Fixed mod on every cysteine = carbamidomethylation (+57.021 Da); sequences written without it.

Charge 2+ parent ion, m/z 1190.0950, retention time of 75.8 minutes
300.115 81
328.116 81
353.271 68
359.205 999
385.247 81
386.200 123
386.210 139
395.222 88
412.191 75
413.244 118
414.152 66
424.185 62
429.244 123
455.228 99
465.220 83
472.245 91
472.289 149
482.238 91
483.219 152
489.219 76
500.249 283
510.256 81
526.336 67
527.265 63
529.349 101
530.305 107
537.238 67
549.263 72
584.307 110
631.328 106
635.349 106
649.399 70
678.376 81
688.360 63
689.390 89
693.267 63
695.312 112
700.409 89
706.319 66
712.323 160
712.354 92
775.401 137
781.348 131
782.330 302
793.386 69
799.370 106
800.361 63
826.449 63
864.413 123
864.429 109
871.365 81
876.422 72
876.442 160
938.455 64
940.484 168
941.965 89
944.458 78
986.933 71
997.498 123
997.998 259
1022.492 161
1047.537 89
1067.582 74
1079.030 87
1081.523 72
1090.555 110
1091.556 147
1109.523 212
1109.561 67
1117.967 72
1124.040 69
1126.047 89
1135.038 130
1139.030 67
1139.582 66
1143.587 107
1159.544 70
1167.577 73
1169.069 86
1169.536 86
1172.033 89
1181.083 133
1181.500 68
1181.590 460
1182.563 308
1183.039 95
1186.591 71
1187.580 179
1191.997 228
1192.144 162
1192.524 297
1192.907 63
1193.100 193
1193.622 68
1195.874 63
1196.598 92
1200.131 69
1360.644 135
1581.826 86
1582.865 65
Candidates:
* QASVNPDSPLAIFYTSGTTGQPK, 99%
Modified residues: none; Calculated monoisotopic mass: 2378.1754 Da; Cleavages seen: 11 of 22; Stretches of unproven order: S3-V4, P6-D7, P9-I12, F13-Y14, G17-T19, G20-K23
Peaks accounted for: 1181.59 is p-NH3 2+, 782.33 is b8-NH3, 500.25 is b5, 998.00 is y19 2+ iso1, 940.48 is y18 2+, 1022.49 is y10-NH3, 712.32 is b7, 876.44 is y9, 483.22 is b5-NH3, 775.40 is y8, 1181.08 is p-H2O 2+, 781.35 is b8-H2O, 429.24 is y4, 386.20 is b4, 997.50 is y19 2+, 695.31 is b7-NH3, 1090.56 is y21 2+, 799.37 is b8, 482.24 is b5-H2O, 1126.05 is y22 2+, 1169.54 is y11-NH3, 510.26 is int. PDSPL, 412.19 is int. FYT, 1081.52 is y21-H2O 2+, 1186.59 is y11, 1193.62 is b12, 688.36 is y7

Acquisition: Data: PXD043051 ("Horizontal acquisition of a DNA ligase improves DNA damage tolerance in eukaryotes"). Organism(s): Adineta vaga. Experimental condition: material: whole animal soluble protein extract. Peptides were produced with trypsin as the protease. The mass spectrometer was timsTOF Pro.